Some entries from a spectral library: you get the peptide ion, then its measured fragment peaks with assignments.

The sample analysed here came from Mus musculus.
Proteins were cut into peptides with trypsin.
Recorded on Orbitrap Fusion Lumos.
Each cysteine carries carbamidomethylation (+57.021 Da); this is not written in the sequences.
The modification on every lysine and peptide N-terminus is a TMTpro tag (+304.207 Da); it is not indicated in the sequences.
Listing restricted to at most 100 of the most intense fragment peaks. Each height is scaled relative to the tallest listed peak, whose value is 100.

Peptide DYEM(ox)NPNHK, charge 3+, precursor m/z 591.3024
[
451.32/100% "y1"
492.28/88%
548.37/70%
305.21/59% "tag ion"
230.17/57%
420.24/51% "b1"
712.35/49% "b3"
1026.62/47%
588.38/45% "y2"
362.24/36%
491.28/31%
110.07/30% "imm H"
388.29/30%
583.31/28% "b2"
464.29/27%
633.37/25%
433.27/24%
321.21/21%
795.38/20% "b4-CH4SO"
1022.60/19%
563.35/19%
909.42/18% "b5-CH4SO"
1024.61/18%
175.12/17%
555.31/16% "a2"
562.33/15%
799.47/15% "y4"
561.33/14%
463.28/12%
391.73/12% "y4-NH3²⁺"
405.28/12%
212.10/10%
684.35/9% "a3"
136.08/9% "imm Y"
232.18/9%
195.08/8%
393.25/8%
400.24/8% "y4²⁺"
1026.49/8%
632.37/8%
791.95/8%
334.69/8%
621.35/7%
376.25/7%
173.15/7%
881.43/7%
531.36/6%
351.71/6% "y3²⁺"
1007.58/6%
248.19/6%
702.42/6% "y3"
349.16/5% "int(PNH)"
176.16/5%
532.34/5%
644.36/5%
356.71/5%
461.30/5%
1028.61/5%
802.47/5%
228.15/5%
158.09/5%
297.20/5%
167.08/5%
621.42/5%
442.27/4%
322.24/4%
620.41/4%
685.39/4% "y3-NH3"
513.31/4%
625.32/4%
334.24/4%
230.16/4%
156.08/4%
235.08/4%
296.20/4%
1462.83/4%
974.43/4% "b5 iso1"
252.11/4%
865.41/4%
504.35/4%
973.42/4% "b5"
1400.65/3%
1456.81/3%
860.39/3% "b4 iso1"
945.43/3% "a5"
1430.79/3%
877.53/3%
892.40/3%
859.38/3% "b4"
692.42/3%
115.09/3%
217.06/3%
186.09/3%
1483.89/3%
949.95/3%
292.09/3%
776.38/3%
1027.56/3%
865.35/3%
784.46/3%
]
Confidence: very high, 99%

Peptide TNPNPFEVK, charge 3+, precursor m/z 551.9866
[
520.30/100% "b2"
451.32/63% "y1"
731.40/48% "b4"
686.38/30%
679.43/29% "y3"
305.21/27% "tag ion"
217.13/26%
662.37/25%
546.36/24%
406.26/19% "b1"
230.17/19%
110.07/19%
212.10/18%
418.30/17%
669.35/15%
826.50/14% "y4"
245.13/13%
923.55/13% "y5"
374.17/13% "int(PFE)"
167.08/13%
175.12/12%
533.33/12%
120.08/12% "imm F"
388.29/10%
733.40/10%
947.51/10%
420.24/10%
661.42/10% "y3-H2O"
861.46/9%
714.37/9% "b4-NH3"
136.08/9%
703.41/9% "a4"
492.31/9% "a2"
323.22/8%
475.28/8%
419.26/7%
502.29/7% "b2-H2O"
648.37/7%
518.33/7%
1102.63/7%
388.25/7%
647.37/7%
489.24/7%
661.33/6%
776.35/6%
560.28/6%
227.10/6%
1415.80/6%
174.05/6%
604.36/5%
876.48/5%
423.29/5%
277.12/5%
946.50/5%
705.41/5%
232.18/4%
404.28/4%
390.30/4%
634.38/4%
1258.68/4%
945.50/4%
362.24/4%
197.13/4%
366.20/4%
833.47/3%
617.36/3% "b3"
325.12/3%
248.19/3%
433.27/3%
489.33/3%
321.21/3%
828.45/3% "b5"
944.50/3%
199.11/3%
783.43/3%
943.49/3%
326.17/3%
564.40/2%
183.11/2%
288.20/2%
247.07/2%
158.09/2%
292.09/2%
173.15/2%
146.06/2%
195.08/2%
213.09/2%
790.48/2%
184.11/2%
615.38/2%
249.12/2%
730.40/2%
750.43/2%
196.06/2%
185.09/2%
942.49/2%
225.10/2%
994.43/2%
200.10/2%
116.07/2%
]
Confidence: very high, 99%

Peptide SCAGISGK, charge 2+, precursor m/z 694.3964
[
1231.66/100%
680.34/62% "b4"
230.17/53%
595.37/43% "y3"
305.21/32% "tag ion"
392.25/31% "b1"
765.42/28% "a5"
793.42/27% "b5"
508.34/26% "y2"
623.31/25% "b3"
552.28/25% "b2"
451.32/23% "y1"
765.48/19% "y5"
524.28/15% "a2"
880.45/15% "b6"
595.32/14% "a3"
364.25/11% "a1"
289.10/10% "int(CAG)"
232.18/10%
1083.58/9%
173.15/9%
836.52/8% "y6"
1158.62/8%
955.48/7%
560.30/7%
610.31/7%
996.54/7% "y7"
440.26/7%
1212.65/6%
388.29/6%
248.19/6%
708.46/5% "y4"
937.47/5% "b7"
366.21/5%
374.19/5%
461.27/4%
276.17/4%
652.34/4% "a4"
175.16/4%
374.24/4% "y5-H2O²⁺"
358.12/4%
532.31/4%
110.07/3%
1232.57/3%
232.07/3% "int(CA)"
1214.64/3%
609.30/3%
536.32/3%
597.39/3%
862.44/3% "b6-H2O"
175.12/3%
362.24/3%
762.46/3%
248.07/3%
607.35/3%
928.46/3%
608.30/3%
323.23/3%
1202.64/3%
651.07/3%
439.25/2%
997.48/2%
1079.55/2%
186.15/2%
543.51/2%
919.46/2% "b7-H2O"
462.32/2%
610.36/2%
410.23/2%
916.21/2%
676.52/2%
1113.56/2%
799.20/2%
341.27/2%
438.25/2%
715.00/2%
286.60/2%
178.17/2%
204.13/2%
279.18/2%
420.30/2%
239.08/2%
183.71/2%
168.62/2%
216.97/2%
167.40/2%
192.37/2%
176.80/2%
145.06/2% "int(SG)"
142.12/2%
143.25/2%
189.83/2%
170.72/2%
167.91/2%
182.60/1%
111.17/1%
113.40/1%
137.35/1%
117.49/1%
111.58/1%
]
Confidence: very high, 99%

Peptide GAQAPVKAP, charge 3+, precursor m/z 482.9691
[
561.33/100% "b3"
632.37/64% "b4"
305.21/60% "tag ion"
388.29/59%
433.27/55% "b2"
451.32/52%
629.43/46% "int(PVK)"
376.25/41%
1136.60/41%
450.30/31%
169.13/31%
116.07/30% "y1"
461.30/24%
681.39/24%
523.32/23%
362.24/20% "b1"
1291.72/19%
230.17/19%
560.37/18%
175.12/16%
533.34/15% "a3"
187.11/15% "y2"
1135.70/15%
1289.82/14%
532.34/14%
604.37/14% "a4"
1131.69/14%
504.35/14%
562.35/13%
624.37/12%
606.36/12%
120.08/12%
619.41/11% "y3"
197.13/10%
700.47/9% "y4-H2O"
405.28/9% "a2"
1165.60/9%
348.26/8%
110.07/8%
187.07/8%
1119.58/7%
281.17/7%
636.40/7%
532.38/7%
1259.79/7%
764.37/7%
663.38/7%
495.33/6%
631.41/6%
343.21/6%
169.06/6%
1127.67/6%
585.34/6%
405.31/5%
232.18/5%
635.33/5%
456.29/5%
1135.58/5%
809.54/5%
1445.95/5%
1133.57/5%
810.43/5%
352.20/4%
369.22/4%
505.33/4%
326.18/4%
964.61/4%
323.23/4%
476.35/4%
519.31/4%
141.07/4%
169.10/4% "y2-H2O"
350.74/4%
186.09/4%
1139.59/4%
1103.67/4%
170.04/3%
159.08/3%
1127.56/3%
1232.80/3%
194.65/3%
418.30/3%
815.53/3% "y5"
672.47/3%
136.08/3%
828.49/3% "b6"
809.49/3%
267.17/3%
684.40/3%
158.09/2%
1062.55/2%
404.28/2%
1129.55/2%
304.21/2%
718.48/2% "y4"
316.69/2%
141.10/2%
255.15/2%
1288.69/2%
215.14/2%
]
Confidence: very high, 99%